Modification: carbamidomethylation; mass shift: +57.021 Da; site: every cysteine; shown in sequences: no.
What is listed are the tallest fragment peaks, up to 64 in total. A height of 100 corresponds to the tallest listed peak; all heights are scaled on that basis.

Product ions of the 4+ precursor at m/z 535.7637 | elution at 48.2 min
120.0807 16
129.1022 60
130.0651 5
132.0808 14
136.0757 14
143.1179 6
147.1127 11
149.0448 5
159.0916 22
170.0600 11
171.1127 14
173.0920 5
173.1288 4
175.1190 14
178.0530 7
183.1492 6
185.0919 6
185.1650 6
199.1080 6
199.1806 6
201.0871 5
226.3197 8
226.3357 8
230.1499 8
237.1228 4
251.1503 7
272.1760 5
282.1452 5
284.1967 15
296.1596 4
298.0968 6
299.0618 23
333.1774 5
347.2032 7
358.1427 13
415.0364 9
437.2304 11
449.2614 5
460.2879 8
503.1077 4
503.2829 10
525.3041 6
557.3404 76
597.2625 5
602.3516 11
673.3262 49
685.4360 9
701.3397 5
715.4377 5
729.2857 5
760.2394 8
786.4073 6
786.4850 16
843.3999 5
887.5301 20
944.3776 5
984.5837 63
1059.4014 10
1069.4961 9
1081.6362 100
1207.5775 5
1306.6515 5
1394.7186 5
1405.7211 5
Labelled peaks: 175.1190 is y1+, 347.2032 is y3+, 460.2879 is y4+, 557.3404 is y5+, 685.4360 is y6+, 786.4850 is y7+, 887.5301 is y8+, 984.5837 is y9+, 1081.6362 is y10+, 437.2304 is b3+, 597.2625 is b4+, 944.3776 is b7+, 1059.4014 is b8+, 1394.7186 is y13-H2O+, 843.3999 is y15-H2O++, 272.1760 is a2+, 171.1127 is internal PT-CO, 173.0920 is internal TA, 199.1080 is internal PT, 230.1499 is internal TK, 251.1503 is internal LH, 296.1596 is internal PPT, 298.0968 is internal HC, 525.3041 is internal PPTTK, 159.0916 is immonium W
Best hit: WLHCMTDDPPTTKPLTAR
Estimated probability: 0.99
Mods: only the fixed ones | Precursor error: +0.7 ppm | Intensity explained: 52% | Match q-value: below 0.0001 | Observed mass: 2139.026 Da | Residues the ladder does not order: W1-H3, M5-D7, T16-A17

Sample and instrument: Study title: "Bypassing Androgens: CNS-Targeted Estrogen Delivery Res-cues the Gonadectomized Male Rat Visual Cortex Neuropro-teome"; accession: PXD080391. Derived from Rattus norvegicus. Protein digestion was performed with trypsin. MS used: Orbitrap Exploris 480.